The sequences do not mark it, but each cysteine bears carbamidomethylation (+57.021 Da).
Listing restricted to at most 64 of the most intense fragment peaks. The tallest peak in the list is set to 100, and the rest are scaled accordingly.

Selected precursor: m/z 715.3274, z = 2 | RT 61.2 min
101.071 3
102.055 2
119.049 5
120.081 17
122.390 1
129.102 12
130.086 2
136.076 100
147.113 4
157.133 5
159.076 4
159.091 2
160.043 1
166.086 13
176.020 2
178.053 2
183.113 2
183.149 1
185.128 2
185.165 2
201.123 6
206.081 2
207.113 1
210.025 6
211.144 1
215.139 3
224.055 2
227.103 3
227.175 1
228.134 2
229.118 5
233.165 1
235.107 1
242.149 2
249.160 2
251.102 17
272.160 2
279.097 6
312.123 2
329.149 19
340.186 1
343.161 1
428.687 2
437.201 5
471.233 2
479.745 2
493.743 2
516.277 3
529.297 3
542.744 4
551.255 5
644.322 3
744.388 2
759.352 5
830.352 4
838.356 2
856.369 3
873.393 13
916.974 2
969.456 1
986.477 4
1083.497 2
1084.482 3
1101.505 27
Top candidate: TGLKEDDNLDYF
P(correct): 99%
Modifications: none
Calculated monoisotopic mass: 1428.6409 Da
Precursor mass error: -0.4 ppm
Intensity explained: 75%
Cleavages seen: 9 of 11
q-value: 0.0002
Source protein: Cystatin domain-containing protein (PLOB_00044735, A0ABN8PKP4)
Species: Porites lobata
Stretches of unproven order: T1-G2, K4-E5
Assigned peaks:
  166.086 y1
  329.149 y2
  159.076 b2
  272.160 b3
  529.297 b5
  644.322 b6
  759.352 b7
  873.393 b8
  437.201 b8++
  986.477 b9
  493.743 b9++
  1101.505 b10
  551.255 b10++
  856.369 b8-NH3
  428.687 b8-NH3++
  969.456 b9-NH3
  1083.497 b10-H2O
  1084.482 b10-NH3
  542.744 b10-NH3++
  201.123 int LD-CO
  228.134 int NL
  229.118 int LD
  251.102 int DY-CO
  279.097 int DY
  343.161 int DNL
  102.055 Imm-E
  120.081 Imm-F
  136.076 Imm-Y

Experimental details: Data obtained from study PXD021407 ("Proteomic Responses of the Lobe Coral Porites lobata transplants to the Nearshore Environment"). Species: Porites lobata. The sample: material: coral fragment; extract: host S9 post-mitochondrial protein fraction, tryptic digest. Enzymatic digestion was performed using trypsin. The instrument was Q Exactive, and the fragmentation method was HCD.